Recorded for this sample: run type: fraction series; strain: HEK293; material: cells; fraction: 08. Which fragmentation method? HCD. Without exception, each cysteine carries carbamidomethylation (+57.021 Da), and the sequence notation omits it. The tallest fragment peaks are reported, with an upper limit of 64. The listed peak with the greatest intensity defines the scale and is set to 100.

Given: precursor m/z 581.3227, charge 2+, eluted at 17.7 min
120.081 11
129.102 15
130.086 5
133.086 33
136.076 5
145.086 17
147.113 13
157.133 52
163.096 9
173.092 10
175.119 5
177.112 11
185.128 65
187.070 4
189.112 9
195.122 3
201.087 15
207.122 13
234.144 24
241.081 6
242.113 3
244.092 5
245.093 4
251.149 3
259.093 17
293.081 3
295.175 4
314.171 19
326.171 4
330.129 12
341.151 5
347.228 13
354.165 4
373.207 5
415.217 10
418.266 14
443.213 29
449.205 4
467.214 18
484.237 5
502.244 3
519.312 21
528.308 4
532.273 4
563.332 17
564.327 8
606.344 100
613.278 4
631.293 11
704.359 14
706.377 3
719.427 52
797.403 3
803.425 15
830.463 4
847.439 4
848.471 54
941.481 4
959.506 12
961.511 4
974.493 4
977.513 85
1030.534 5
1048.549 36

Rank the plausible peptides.
1. LAEEISTAISK, 0.99

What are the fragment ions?
y1	147.113
y2	234.144
y3	347.228
y4	418.266
y5	519.312
y6	606.344
y7	719.427
y8	848.471
y9	977.513
y10	1048.549
b2	185.128
b3	314.171
b4	443.213
y1-H2O	129.102
y1-NH3	130.086
y8-H2O	830.463
y9-H2O	959.506
y10-H2O	1030.534
b8-H2O	797.403
a2	157.133
a4	415.217
int(TA)	173.092
int(AE)	201.087
int(EE-H2O)	241.081
int(EE)	259.093
int(AEE)	330.129
int(ISTA)	373.207